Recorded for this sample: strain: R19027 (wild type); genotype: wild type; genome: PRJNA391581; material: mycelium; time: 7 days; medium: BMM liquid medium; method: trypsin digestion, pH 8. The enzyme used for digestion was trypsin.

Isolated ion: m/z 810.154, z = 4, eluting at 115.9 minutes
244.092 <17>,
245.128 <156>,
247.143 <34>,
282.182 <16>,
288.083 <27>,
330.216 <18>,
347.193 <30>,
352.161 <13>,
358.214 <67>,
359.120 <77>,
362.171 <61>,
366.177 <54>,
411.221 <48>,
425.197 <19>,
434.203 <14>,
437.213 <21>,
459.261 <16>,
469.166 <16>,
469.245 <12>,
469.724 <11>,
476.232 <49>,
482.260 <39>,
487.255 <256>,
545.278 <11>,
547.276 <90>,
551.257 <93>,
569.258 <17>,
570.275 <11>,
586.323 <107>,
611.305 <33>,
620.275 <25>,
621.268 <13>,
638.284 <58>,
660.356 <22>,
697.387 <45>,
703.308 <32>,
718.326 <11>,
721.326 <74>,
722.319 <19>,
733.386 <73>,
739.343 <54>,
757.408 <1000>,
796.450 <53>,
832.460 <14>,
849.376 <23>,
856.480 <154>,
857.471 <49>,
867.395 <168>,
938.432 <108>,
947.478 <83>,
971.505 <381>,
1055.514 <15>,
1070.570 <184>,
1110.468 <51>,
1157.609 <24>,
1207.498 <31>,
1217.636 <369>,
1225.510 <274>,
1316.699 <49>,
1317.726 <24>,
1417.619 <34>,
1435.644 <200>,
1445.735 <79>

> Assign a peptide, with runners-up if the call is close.
- DLHANSTQAGDDPLPFIEVFVDVPLAEAEK - 0.99

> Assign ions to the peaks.
AGD internal at 244.092 | PF internal at 245.128 | VF internal at 247.143 | PLA internal at 282.182 | GDD internal at 288.083 | y3 at 347.193 | LPF internal at 358.214 | AGDD internal at 359.120 | FVD internal at 362.171 | b3 at 366.177 | VDVP internal at 411.221 | b8-H2O(2+) at 425.197 | b8(2+) at 434.203 | b4 at 437.213 | b9(2+) at 469.724 | y4 at 476.232 | PLAEA internal at 482.260 | PFIE internal at 487.255 | y5 at 547.276 | b5 at 551.257 | PFIEV internal at 586.323 | PLAEAE internal at 611.305 | b6-H2O at 620.275 | b6-NH3 at 621.268 | b6 at 638.284 | y6 at 660.356 | PLPFIE internal at 697.387 | b14(2+) at 718.326 | b7-H2O at 721.326 | b7-NH3 at 722.319 | b7 at 739.343 | y7 at 757.408 | b8-H2O at 849.376 | y8 at 856.480 | b8 at 867.395 | b9 at 938.432 | y9 at 971.505 | y10 at 1070.570 | b11 at 1110.468 | b12-H2O at 1207.498 | y11 at 1217.636 | b12 at 1225.510 | y12 at 1316.699 | b14-H2O at 1417.619 | b14 at 1435.644 | y13 at 1445.735

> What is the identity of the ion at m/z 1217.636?
Peak at m/z 1217.636, assigned y11: the last 11 residues (FVDVPLAEAEK), charge 1+.

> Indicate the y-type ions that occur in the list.
y3, y4, y5, y6, y7, y8, y9, y10, y11, y12 and y13.